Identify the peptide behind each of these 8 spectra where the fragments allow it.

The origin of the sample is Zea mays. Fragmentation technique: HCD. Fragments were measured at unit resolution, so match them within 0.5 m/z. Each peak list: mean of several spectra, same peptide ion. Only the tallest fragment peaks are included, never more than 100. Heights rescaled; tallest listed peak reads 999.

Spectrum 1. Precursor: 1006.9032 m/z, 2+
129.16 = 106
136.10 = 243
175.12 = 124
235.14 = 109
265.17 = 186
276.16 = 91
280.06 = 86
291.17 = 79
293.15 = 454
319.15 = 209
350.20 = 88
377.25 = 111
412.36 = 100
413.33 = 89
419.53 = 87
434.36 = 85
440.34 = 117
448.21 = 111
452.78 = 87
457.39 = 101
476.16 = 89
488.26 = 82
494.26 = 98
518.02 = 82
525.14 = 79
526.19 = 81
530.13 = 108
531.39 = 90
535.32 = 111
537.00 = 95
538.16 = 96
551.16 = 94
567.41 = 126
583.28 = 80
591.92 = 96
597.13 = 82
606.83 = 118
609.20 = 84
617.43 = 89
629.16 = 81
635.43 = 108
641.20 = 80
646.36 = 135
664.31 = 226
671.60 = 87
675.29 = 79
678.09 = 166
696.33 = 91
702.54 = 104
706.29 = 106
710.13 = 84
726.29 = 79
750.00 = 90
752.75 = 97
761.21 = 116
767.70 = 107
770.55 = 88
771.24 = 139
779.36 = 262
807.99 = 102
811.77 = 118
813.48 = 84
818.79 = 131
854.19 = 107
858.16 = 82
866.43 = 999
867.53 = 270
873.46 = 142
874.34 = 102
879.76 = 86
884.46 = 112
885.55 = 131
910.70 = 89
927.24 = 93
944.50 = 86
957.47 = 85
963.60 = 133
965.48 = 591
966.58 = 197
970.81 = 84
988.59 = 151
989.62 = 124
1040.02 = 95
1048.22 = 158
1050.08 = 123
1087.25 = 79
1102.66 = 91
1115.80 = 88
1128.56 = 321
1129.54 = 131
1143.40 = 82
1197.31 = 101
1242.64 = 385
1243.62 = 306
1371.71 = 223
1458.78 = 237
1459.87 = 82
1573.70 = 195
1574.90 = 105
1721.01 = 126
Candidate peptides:
  YEFDSENYVSDESESGR: 0.99
Calculated monoisotopic mass: 2011.7919 Da | Cleavages seen: 14 of 16
Annotation:
m/z 175.12: y1
m/z 265.17: a2
m/z 293.15: b2
m/z 319.15: y3
m/z 440.34: b3
m/z 448.21: y4
m/z 535.32: y5
m/z 646.36: y6-H2O
m/z 664.31: y6
m/z 675.29: b11^2
m/z 771.24: b6
m/z 779.36: y7
m/z 866.43: y8
m/z 867.53: y8+i
m/z 965.48: y9
m/z 966.58: y9+i
m/z 1128.56: y10
m/z 1242.64: y11
m/z 1243.62: y11+i
m/z 1371.71: y12
m/z 1458.78: y13
m/z 1459.87: y13+i
m/z 1573.70: y14
m/z 1574.90: y14+i

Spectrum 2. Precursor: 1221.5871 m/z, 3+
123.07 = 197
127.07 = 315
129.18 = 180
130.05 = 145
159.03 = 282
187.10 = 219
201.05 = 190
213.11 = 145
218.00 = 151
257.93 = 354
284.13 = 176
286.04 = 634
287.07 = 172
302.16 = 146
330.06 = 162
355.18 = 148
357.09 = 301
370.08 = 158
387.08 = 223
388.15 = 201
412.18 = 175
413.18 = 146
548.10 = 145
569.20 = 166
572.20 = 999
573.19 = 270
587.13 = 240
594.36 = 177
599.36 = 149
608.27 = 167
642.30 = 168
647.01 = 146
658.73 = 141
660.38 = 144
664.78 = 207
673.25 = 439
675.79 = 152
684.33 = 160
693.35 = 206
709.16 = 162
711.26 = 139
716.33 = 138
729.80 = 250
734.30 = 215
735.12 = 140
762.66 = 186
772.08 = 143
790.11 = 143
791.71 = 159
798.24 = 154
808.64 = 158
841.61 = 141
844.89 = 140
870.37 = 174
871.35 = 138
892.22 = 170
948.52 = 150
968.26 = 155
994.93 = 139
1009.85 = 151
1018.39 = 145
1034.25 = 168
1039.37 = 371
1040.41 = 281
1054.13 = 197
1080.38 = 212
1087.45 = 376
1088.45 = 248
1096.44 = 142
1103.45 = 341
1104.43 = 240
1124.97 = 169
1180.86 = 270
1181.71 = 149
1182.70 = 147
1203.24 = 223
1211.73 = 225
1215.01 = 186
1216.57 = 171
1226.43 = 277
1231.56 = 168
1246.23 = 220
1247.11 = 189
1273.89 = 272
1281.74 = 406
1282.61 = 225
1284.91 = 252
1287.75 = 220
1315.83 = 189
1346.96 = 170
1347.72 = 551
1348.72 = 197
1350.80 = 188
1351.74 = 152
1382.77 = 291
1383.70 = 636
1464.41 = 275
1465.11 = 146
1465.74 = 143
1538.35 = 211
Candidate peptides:
  VWAETFYAMAEN[+0.9840]N[+0.9840]VM[+15.9949]FEGILLKPSMVTPGAEAK: 0.65
  VWAETFYAMAEN[+0.9840]N[+0.9840]VMFEGILLKPSM[+15.9949]VTPGAEAK: 0.30
Annotation for the leading candidate:
m/z 159.03: immonium W
m/z 201.05: y2-NH3
m/z 218.00: y2
m/z 257.93: a2
m/z 286.04: b2
m/z 330.06: y3-NH3
m/z 357.09: b3
m/z 569.20: b5-H2O
m/z 572.20: y6
m/z 573.19: y6+i
m/z 587.13: b5
m/z 608.27: y12^2
m/z 664.78: y13^2
m/z 673.25: y7
m/z 734.30: b6
m/z 1087.45: y11
m/z 1088.45: y11+i
m/z 1124.97: y21^2
m/z 1347.72: y25^2
m/z 1383.70: y26^2
m/z 1465.11: y27^2

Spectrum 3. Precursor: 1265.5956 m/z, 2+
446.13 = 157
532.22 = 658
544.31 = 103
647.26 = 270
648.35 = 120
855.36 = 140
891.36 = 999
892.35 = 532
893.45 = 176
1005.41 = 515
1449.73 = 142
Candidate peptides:
  YLVLANM[+15.9949]LM[+15.9949]ESEVNPFDGQEAK: 0.90
Calculated monoisotopic mass: 2529.1767 Da | Cleavages seen: 6 of 21
Annotation:
m/z 532.22: y5
m/z 647.26: y6
m/z 648.35: y6+i
m/z 855.36: y15^2
m/z 891.36: y8
m/z 892.35: y8+i
m/z 1005.41: y9
m/z 1449.73: y13

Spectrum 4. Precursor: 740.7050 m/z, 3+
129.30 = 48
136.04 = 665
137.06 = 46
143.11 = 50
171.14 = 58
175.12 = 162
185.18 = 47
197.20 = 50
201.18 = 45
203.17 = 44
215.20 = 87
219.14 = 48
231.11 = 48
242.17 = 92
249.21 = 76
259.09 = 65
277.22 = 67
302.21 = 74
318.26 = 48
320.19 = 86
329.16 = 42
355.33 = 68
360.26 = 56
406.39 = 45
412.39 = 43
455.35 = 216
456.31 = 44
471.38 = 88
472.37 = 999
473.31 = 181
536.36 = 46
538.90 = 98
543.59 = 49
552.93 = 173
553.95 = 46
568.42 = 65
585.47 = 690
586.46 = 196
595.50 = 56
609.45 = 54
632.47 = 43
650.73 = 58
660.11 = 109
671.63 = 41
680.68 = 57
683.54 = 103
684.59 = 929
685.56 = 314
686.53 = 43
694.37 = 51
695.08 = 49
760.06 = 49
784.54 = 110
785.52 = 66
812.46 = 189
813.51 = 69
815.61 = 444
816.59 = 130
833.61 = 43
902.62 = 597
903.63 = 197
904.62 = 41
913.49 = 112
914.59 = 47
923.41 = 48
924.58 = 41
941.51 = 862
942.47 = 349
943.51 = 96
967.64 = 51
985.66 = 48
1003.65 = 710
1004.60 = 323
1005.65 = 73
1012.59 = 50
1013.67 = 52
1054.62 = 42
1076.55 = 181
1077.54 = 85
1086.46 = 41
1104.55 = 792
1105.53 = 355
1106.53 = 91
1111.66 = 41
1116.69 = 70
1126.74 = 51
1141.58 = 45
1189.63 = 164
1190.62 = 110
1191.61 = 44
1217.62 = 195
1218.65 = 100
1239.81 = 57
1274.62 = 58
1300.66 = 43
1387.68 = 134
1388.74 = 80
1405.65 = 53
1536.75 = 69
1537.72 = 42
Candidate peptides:
  YRESFEEYITSMVLPSLR: 0.99
Calculated monoisotopic mass: 2219.0933 Da | Cleavages seen: 13 of 17
Annotation:
m/z 136.04: immonium Y
m/z 175.12: y1
m/z 302.21: b2-H2O
m/z 320.19: b2
m/z 455.35: y4-NH3
m/z 456.31: y4-NH3+i
m/z 471.38: b7^2
m/z 472.37: y4
m/z 473.31: y4+i
m/z 536.36: b4
m/z 552.93: b8^2
m/z 568.42: y5-NH3
m/z 585.47: y5
m/z 586.46: y5+i
m/z 609.45: b9^2
m/z 660.11: b10^2
m/z 683.54: b5
m/z 684.59: y6
m/z 685.56: y6+i
m/z 784.54: a6
m/z 812.46: b6
m/z 813.51: b6+i
m/z 815.61: y7
m/z 816.59: y7+i
m/z 902.62: y8
m/z 903.63: y8+i
m/z 913.49: a7
m/z 941.51: b7
m/z 942.47: b7+i
m/z 985.66: y9-H2O
m/z 1003.65: y9
m/z 1004.60: y9+i
m/z 1076.55: a8
m/z 1104.55: b8
m/z 1105.53: b8+i
m/z 1116.69: y10
m/z 1189.63: a9
m/z 1217.62: b9
m/z 1218.65: b9+i
m/z 1300.66: b10-H2O
m/z 1387.68: b11-H2O
m/z 1405.65: b11
m/z 1536.75: b12
m/z 1537.72: b12+i

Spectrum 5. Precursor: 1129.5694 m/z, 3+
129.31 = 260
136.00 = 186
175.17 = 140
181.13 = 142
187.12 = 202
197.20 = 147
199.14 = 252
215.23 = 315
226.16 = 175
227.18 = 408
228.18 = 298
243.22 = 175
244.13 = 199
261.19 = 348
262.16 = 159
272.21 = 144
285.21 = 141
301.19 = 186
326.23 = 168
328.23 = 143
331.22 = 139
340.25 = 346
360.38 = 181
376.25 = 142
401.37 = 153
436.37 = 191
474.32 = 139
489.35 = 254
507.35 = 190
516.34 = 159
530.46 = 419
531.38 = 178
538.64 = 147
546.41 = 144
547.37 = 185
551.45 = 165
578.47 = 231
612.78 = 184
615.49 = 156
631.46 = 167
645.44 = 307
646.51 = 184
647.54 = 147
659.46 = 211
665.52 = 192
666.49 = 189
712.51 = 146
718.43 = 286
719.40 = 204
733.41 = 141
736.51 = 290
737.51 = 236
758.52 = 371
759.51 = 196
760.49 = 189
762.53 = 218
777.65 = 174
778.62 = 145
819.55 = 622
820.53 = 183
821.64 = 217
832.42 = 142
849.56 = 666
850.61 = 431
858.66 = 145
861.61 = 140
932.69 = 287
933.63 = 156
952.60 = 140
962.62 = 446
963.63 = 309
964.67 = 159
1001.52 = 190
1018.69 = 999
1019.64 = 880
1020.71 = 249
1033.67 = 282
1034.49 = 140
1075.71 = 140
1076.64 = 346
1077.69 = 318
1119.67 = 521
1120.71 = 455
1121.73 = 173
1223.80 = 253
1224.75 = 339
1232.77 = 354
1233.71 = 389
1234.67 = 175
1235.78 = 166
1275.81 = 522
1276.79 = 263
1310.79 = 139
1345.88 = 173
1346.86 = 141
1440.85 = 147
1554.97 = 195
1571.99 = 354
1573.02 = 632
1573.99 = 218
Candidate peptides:
  VQAHAASAILNFSEN[+0.9840]C[+57.0215]TPEILTPYLDGIVNK: 0.75
  VQAHAASAILN[+0.9840]FSENC[+57.0215]TPEILTPYLDGIVNK: 0.20
  VQAHAASAILNFSENC[+57.0215]TPEILTPYLDGIVN[+0.9840]K: 0.05
Annotation for the leading candidate:
m/z 243.22: y2-H2O
m/z 261.19: y2
m/z 360.38: y3
m/z 436.37: b4
m/z 489.35: b5-H2O
m/z 507.35: b5
m/z 530.46: y5
m/z 531.38: y5+i
m/z 578.47: b6
m/z 645.44: y6
m/z 665.52: b7
m/z 718.43: b8-H2O
m/z 736.51: b8
m/z 758.52: y7
m/z 759.51: y7+i
m/z 849.56: b9
m/z 850.61: b9+i
m/z 962.62: b10
m/z 963.63: b10+i
m/z 1018.69: y9
m/z 1076.64: b11
m/z 1119.67: y10
m/z 1120.71: y10+i
m/z 1223.80: b12
m/z 1224.75: b23-H2O^2
m/z 1232.77: y11
m/z 1233.71: b23^2
m/z 1310.79: b13
m/z 1345.88: y12
m/z 1346.86: y12+i
m/z 1440.85: y26^2
m/z 1571.99: y14

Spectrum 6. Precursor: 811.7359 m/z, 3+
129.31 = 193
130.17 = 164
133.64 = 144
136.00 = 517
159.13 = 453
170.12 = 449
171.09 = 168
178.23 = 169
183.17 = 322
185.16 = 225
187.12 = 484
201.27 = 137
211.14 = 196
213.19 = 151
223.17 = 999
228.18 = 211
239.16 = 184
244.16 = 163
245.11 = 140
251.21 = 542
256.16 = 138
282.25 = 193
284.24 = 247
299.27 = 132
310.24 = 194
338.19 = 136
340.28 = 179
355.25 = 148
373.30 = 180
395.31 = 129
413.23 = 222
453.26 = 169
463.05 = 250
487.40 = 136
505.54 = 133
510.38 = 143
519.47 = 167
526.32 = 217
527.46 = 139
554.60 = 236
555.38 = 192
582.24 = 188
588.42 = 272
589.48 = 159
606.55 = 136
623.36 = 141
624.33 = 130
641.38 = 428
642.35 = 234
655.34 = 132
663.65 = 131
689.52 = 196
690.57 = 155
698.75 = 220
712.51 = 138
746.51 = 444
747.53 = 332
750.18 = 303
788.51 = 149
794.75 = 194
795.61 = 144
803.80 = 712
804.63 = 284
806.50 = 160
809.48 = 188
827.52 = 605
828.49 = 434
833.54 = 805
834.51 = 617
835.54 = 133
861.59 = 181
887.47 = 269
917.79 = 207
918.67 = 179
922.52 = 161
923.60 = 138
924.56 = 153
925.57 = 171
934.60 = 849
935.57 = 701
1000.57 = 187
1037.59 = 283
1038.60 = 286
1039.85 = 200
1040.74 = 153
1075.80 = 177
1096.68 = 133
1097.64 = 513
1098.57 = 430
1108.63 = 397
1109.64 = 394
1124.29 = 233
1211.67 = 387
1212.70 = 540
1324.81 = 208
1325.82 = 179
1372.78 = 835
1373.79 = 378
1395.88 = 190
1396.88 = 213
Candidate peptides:
  WPADELDPIALN[+0.9840]YTSGTTSRPK: 0.99
Calculated monoisotopic mass: 2432.1860 Da | Cleavages seen: 17 of 21
Annotation:
m/z 136.00: immonium Y
m/z 159.13: immonium W
m/z 244.16: y2
m/z 256.16: a2
m/z 284.24: b2
m/z 355.25: b3
m/z 487.40: y4
m/z 588.42: y5
m/z 663.65: y12^2
m/z 689.52: y6
m/z 712.51: b6
m/z 746.51: y7
m/z 750.18: y21^3 or b13^2
m/z 803.80: y15^2
m/z 809.48: b7-H2O
m/z 827.52: b7
m/z 833.54: y8
m/z 861.59: y16^2
m/z 924.56: b8
m/z 934.60: y9
m/z 1037.59: b9
m/z 1075.80: y20^2
m/z 1097.64: y10
m/z 1098.57: y10+i
m/z 1108.63: b10
m/z 1124.29: y21^2
m/z 1212.70: y11
m/z 1396.88: y13

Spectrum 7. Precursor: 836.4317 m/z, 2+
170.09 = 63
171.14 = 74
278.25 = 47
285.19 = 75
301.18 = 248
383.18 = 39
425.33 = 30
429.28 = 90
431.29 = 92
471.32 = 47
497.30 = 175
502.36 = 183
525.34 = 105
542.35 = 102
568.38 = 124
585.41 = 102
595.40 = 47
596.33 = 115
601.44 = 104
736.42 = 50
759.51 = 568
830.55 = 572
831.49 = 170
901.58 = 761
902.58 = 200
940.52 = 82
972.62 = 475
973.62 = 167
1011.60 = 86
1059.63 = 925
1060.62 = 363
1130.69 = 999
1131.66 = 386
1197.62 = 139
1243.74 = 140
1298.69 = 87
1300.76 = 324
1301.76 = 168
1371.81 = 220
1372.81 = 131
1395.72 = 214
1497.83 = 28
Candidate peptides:
  WNAGLASAAAGTVAQQR: 0.99
Calculated monoisotopic mass: 1670.8489 Da | Cleavages seen: 13 of 16
Annotation:
m/z 285.19: y2-H2O
m/z 301.18: b2
m/z 429.28: b4
m/z 431.29: y3
m/z 502.36: y4
m/z 525.34: b5-NH3
m/z 542.35: b5
m/z 585.41: a6
m/z 595.40: b6-H2O
m/z 596.33: b6-NH3
m/z 601.44: y5
m/z 759.51: y7
m/z 830.55: y8
m/z 831.49: y8+i
m/z 901.58: y9
m/z 902.58: y9+i
m/z 972.62: y10
m/z 973.62: y10+i
m/z 1059.63: y11
m/z 1060.62: y11+i
m/z 1130.69: y12
m/z 1131.66: y12+i
m/z 1243.74: y13
m/z 1300.76: y14
m/z 1301.76: y14+i
m/z 1371.81: y15
m/z 1372.81: y15+i
m/z 1497.83: b16

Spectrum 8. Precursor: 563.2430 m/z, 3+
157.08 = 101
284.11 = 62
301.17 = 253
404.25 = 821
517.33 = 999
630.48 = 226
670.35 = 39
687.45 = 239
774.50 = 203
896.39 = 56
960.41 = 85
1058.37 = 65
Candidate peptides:
  YHSS[+79.9663]PDM[+15.9949]SGIIAASR: 0.70
  YHS[+79.9663]SPDM[+15.9949]SGIIAASR: 0.20
Annotation for the leading candidate:
m/z 157.08: y1-H2O
m/z 284.11: b2-NH3
m/z 301.17: b2
m/z 404.25: y4
m/z 517.33: y5
m/z 630.48: y6
m/z 670.35: y7-NH3
m/z 687.45: y7
m/z 774.50: y8
m/z 896.39: b7-H2O
m/z 960.41: b9-H3PO4
m/z 1058.37: b9